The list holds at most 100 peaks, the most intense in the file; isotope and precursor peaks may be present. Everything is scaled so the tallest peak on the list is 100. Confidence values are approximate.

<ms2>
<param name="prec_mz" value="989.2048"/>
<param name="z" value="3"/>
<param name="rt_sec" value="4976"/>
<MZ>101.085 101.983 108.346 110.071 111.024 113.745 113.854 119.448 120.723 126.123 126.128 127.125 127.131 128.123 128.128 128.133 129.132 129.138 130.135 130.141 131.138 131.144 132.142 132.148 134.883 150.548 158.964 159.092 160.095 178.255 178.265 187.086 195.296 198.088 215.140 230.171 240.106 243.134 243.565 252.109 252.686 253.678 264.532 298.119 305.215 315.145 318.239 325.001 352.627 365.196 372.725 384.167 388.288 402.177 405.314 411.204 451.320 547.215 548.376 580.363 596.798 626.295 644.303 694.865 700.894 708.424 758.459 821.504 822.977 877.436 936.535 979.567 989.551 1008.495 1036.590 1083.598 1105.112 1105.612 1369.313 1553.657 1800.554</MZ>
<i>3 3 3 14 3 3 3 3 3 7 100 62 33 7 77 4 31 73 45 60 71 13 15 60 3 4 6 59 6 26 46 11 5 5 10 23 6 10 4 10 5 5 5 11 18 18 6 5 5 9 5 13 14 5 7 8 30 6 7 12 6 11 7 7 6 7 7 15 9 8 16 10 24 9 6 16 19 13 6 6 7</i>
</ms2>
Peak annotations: H immonium (110.071), reporter ion (126.123), reporter ion (126.128), reporter ion (127.125), reporter ion (127.131), reporter ion (128.123), reporter ion (128.128), reporter ion (128.133), reporter ion (129.132), reporter ion (129.138), reporter ion (130.135), reporter ion (130.141), reporter ion (131.138), reporter ion (131.144), reporter ion (132.142), reporter ion (132.148), W immonium (159.092), W immonium 13C (160.095), a2 (215.140), b2 (243.134), internal HN (252.109), whole tag (305.215), internal WQ (315.145), internal IHN (365.196), internal WQS-H2O (384.167), internal WQS (402.177), b3-H2O (411.204), y1 (451.320), y2 (580.363), b5-H2O (626.295), b5 (644.303), y3 (708.424), y7++ (758.459), y4 (821.504), y8++ (822.977), b7-NH3 (877.436), y5 (936.535), y11++ (979.567), b8 (1008.495), y12++ (1036.590), y6 (1083.598), y13++ (1105.112), y13++ 13C (1105.612)
Ranking: {"ELWQSIHNLEAEK[+304.2071]FDLQEK[+304.2071]": 0.99}
Modifications: a TMTpro tag on K13 and a TMTpro tag on K19
Chemical formula: C122[13C]14H211N29[15N]4O40
Precursor error: +2.8 ppm
Cleavages seen: 13 of 18
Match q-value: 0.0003
Protein: Troponin T, cardiac muscle (Tnnt2, P50752)
Location: 248-266
Measured neutral mass: 2964.593 Da

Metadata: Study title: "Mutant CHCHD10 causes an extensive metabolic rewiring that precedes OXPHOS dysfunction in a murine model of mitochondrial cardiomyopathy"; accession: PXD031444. Sample source (organism): Mus musculus. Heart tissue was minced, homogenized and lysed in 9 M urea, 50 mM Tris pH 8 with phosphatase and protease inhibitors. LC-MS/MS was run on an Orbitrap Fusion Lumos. Experimental condition: material: heart. Enzyme used for proteolysis: trypsin. Setup: Orbitrap Fusion Lumos, HCD.